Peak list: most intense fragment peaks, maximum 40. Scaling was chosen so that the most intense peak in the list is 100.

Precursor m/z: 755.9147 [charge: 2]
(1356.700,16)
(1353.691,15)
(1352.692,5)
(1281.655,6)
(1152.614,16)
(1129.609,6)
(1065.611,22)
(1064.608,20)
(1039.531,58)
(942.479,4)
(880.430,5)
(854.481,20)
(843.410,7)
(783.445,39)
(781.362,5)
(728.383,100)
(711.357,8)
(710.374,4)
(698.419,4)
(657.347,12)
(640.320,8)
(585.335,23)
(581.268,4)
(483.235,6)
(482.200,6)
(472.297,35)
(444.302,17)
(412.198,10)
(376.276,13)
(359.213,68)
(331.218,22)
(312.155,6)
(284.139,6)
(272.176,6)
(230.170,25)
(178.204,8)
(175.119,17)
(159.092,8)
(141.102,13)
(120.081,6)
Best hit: (tmt)-EIPVDAPWQAR
Match confidence: 0.99
Modified residues: a TMT 6/10/11-plex tag on the N-terminus
Molecular formula: C66[13C]4H108N17[15N]O19
Theoretical neutral mass: 1509.8143 Da
Precursor mass error: +0.4 ppm
Bonds covered: 7 of 10
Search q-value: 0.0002
Protein match: Amine oxidase [flavin-containing] A (Maoa, Q64133)
Protein positions: 137-147
Taxon: Mus musculus
Observed mass: 1509.815 Da
Fragment matches: {"imm(W)": 159.092, "y1": 175.119, "whole tag": 230.170, "int PW": 284.139, "int PVD": 312.155, "a1": 331.218, "b1": 359.213, "int PWQ": 412.198, "a2": 444.302, "b2": 472.297, "int APWQ": 483.235, "y5-NH3": 640.320, "y5": 657.347, "y6-NH3": 711.357, "y6": 728.383, "b5": 783.445, "y7": 843.410, "b6": 854.481, "y8": 942.479, "y9": 1039.531, "y10": 1152.614}

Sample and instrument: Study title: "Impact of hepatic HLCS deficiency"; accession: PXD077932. The material is from Mus musculus. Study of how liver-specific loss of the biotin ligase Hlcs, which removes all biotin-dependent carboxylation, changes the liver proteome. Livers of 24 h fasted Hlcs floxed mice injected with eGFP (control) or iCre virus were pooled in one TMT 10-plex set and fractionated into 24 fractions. Protease used: trypsin. Precursors were fragmented using HCD; instrument: Orbitrap Fusion Lumos.